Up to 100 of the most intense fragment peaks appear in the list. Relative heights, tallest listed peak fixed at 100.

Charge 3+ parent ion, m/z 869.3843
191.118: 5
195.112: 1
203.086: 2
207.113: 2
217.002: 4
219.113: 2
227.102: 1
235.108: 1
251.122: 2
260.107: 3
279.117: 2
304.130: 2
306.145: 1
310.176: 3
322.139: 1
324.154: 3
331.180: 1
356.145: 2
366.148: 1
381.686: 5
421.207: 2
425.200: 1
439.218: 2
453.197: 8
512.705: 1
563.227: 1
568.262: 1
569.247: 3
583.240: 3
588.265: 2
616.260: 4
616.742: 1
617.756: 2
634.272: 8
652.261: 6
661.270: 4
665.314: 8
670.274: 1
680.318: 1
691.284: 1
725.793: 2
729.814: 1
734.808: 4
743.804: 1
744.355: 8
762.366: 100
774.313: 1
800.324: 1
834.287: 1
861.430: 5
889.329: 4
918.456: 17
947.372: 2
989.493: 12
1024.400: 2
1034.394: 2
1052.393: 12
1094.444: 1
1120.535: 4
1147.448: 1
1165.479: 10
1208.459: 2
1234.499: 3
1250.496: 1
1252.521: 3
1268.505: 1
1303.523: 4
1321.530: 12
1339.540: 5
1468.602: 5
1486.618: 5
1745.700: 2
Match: AFSESDHDYISSFMAGVPPEEYK (confident, 99%)
Monoisotopic mass: 2605.1319 Da
Matched intensity: 85%
Bond coverage: 16 of 22
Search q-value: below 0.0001
Precursor neutral mass: 2605.131 Da
Explained peaks: 191.118 a2+, 195.112 int PP, 203.086 int MA, 207.113 int FS-CO, 219.113 b2+, 227.102 int PE, 235.108 int FS, 251.122 int FM-CO, 260.107 int MAG, 279.117 int FM, 304.130 int SSF-H2O, 306.145 b3+, 310.176 y2+, 322.139 int SSF, 324.154 y5-H2O++, 356.145 int PEE, 366.148 int SFM, 381.686 y6++, 421.207 y3-H2O+, 439.218 y3+, 453.197 int PPEE, 568.262 y4+, 583.240 b10++, 616.260 int PPEEY, 617.756 b11-H2O++, 661.270 b12-H2O++, 665.314 y5+, 670.274 b12++, 734.808 b13-H2O++, 743.804 b13++, 744.355 y6-H2O+, 762.366 y6+, 800.324 b14-H2O++, 861.430 y7+, 889.329 b8+, 918.456 y8+, 989.493 y9+, 1024.400 a9+, 1034.394 b9-H2O+, 1052.393 b9+, 1120.535 y10+, 1165.479 b10+, 1234.499 b11-H2O+, 1252.521 b11+, 1321.530 b12-H2O+, 1339.540 b12+, 1468.602 b13-H2O+, 1486.618 b13+, 1745.700 b16+

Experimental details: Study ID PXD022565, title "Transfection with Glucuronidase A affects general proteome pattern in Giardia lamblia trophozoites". Taxon: Giardia duodenalis assemblage B. The sample: strain: WBC6; material: trophozoites; genotype: wild type (untransfected); medium: modified TYI-S-33. Digestion protease: trypsin. Fragmentation was carried out by HCD, with Q Exactive HF as the instrument.